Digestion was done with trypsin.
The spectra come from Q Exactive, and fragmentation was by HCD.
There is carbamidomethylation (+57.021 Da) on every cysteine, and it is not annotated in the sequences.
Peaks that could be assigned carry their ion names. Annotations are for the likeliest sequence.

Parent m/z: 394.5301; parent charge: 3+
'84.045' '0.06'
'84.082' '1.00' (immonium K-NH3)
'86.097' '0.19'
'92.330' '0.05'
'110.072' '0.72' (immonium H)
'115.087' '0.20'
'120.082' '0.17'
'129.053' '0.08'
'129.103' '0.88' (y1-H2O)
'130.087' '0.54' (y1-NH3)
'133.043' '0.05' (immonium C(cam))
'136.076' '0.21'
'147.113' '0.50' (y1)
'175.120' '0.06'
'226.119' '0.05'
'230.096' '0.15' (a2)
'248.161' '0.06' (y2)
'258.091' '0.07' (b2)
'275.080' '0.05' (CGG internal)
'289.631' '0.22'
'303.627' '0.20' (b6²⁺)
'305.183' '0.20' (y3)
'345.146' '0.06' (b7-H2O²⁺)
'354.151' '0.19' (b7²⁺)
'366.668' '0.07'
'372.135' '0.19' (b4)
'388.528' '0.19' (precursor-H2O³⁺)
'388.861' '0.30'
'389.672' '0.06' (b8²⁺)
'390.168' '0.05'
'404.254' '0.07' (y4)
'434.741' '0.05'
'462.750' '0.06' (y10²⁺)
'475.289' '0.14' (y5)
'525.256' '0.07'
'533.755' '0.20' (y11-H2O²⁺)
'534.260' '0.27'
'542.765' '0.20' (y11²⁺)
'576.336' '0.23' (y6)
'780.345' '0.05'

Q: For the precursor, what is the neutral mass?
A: 1180.568 Da, calculated as (m/z − 1.00728) × 3.

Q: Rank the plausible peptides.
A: PCGGPHTAVGTK
Est. probability: 99%

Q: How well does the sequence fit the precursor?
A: The calculated m/z comes out at 394.5292, for an error of +2.2 ppm.

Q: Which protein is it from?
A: Dolichyldiphosphatase 1 (Dolpp1, Q9JMF7), residues 85 to 96.

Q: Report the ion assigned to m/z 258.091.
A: Ion b2 is the peak at m/z 258.091: the first 2 residues (PC), charge 1+.